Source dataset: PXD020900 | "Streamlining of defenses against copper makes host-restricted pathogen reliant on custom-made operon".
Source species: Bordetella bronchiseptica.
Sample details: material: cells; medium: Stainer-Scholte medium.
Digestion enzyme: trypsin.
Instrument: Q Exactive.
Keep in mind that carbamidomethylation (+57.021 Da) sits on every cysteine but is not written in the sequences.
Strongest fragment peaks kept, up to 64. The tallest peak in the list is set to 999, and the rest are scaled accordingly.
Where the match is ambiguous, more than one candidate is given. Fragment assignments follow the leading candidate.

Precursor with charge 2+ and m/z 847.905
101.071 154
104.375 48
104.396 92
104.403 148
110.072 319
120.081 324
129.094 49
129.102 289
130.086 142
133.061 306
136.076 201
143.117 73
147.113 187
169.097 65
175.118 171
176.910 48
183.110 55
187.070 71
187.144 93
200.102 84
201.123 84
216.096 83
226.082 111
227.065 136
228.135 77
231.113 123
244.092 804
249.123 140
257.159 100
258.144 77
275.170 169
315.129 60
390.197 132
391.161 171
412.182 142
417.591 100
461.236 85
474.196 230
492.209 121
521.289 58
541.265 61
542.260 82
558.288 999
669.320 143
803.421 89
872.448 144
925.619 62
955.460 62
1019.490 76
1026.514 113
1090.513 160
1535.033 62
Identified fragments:
ion	m/z
y1	147.113
y2	275.170
y3	390.197
y4	461.236
y5	558.288
y8	872.448
y9	1019.490
y10	1090.513
b2	244.092
b3	391.161
b4	492.209
y1-18	129.102
y1-17	130.086
y2-18	257.159
y2-17	258.144
y5-17	541.265
y6-17	669.320
y10-64	1026.514
b2-18	226.082
b2-17	227.065
b4-18	474.196
a2	216.096
PA internal	169.097
AD internal	187.070
VQ internal	228.135
FT-18 internal	231.113
FT internal	249.123
ADQ internal	315.129
QPAD internal	412.182
immonium Q	101.071
immonium F	120.081
Peptide: DQFTLAM[Oxidation]SVQPADQK - 0.99
Calculated monoisotopic mass: 1693.7981 Da; Backbone bonds with an ion: 11 of 14; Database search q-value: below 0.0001; From protein: ABC transporter, substrate-binding protein, family 5 (L490_4417, A0ABR4RPY4); Taxon: Bordetella bronchiseptica; Order taken from the database: D1-Q2, S8-Q10